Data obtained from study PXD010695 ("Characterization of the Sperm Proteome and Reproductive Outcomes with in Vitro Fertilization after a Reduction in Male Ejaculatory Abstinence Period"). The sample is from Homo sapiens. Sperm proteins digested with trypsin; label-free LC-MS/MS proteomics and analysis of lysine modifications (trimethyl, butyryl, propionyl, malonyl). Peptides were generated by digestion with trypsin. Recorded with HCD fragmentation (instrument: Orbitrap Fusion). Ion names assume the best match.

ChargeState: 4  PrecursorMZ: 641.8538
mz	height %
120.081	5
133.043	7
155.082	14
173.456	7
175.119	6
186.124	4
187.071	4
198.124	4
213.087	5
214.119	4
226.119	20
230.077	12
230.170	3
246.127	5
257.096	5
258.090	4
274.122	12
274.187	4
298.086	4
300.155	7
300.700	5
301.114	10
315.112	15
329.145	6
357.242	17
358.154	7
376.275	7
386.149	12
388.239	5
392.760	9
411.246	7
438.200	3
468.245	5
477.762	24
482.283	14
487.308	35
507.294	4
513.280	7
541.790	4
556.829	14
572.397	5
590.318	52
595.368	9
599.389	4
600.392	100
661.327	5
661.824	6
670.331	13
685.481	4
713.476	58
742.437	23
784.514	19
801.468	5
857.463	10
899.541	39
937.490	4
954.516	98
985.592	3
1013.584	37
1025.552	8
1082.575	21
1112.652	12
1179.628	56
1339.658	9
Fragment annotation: y1 +R (175.119) | y2 +V (274.187) | y3 +H (411.246) | y4 +A (482.283) | y5 +L (595.368) | y6 +F (742.437) | y7 +D (857.463) | y8 +P (954.516) | y8²⁺ (477.762) | y9 +A (1025.552) | y9²⁺ (513.280) | y10 +G (1082.575) | y10²⁺ (541.790) | y11 +P (1179.628) | y11²⁺ (590.318) | y12 +C[Carbamidomethyl] (1339.658) | y12²⁺ (670.331) | b2 +[TMT6plex]-GT (388.239) | b3 +V (487.308) | b4 +L (600.392) | b5 +L (713.476) | b6 +A (784.514) | b7 +D (899.541) | b8 +N (1013.584) | b9 +V (1112.652) | y8-NH3 (937.490) | y12-H2O²⁺ (661.327) | y12-NH3²⁺ (661.824) | a4 (572.397) | a5 (685.481) | a8 (985.592) | int(PG) (155.082) | int(NV-CO) (186.124) | int(AD) (187.071) | int(PD) (213.087) | int(NV) (214.119) | int(PGA) (226.119) | int(DN) (230.077) | int(IC[Carbamidomethyl]-CO) (246.127) | int(C[Carbamidomethyl]P) (258.090) | int(IC[Carbamidomethyl]) (274.122) | int(LAD) (300.155) | int(ADN) (301.114) | int(C[Carbamidomethyl]PG) (315.112) | int(DNV) (329.145) | int(C[Carbamidomethyl]PGA) (386.149) | int(PGAPD) (438.200) | F immonium (120.081) | C(cam) immonium (133.043) | intact tag (230.170)
Sequence: [TMT6plex]-GTVLLADNVIC[Carbamidomethyl]PGAPDFLAHVR - 99%
Modified residues: a TMT 6/10/11-plex tag on the N-terminus and carbamidomethylation on C11; Formula: C112[13C]4H187N30[15N]O32S; Mass error: +3.0 ppm; Explained intensity: 90%; Source protein: Catechol O-methyltransferase (COMT, P21964); Protein positions: 213-234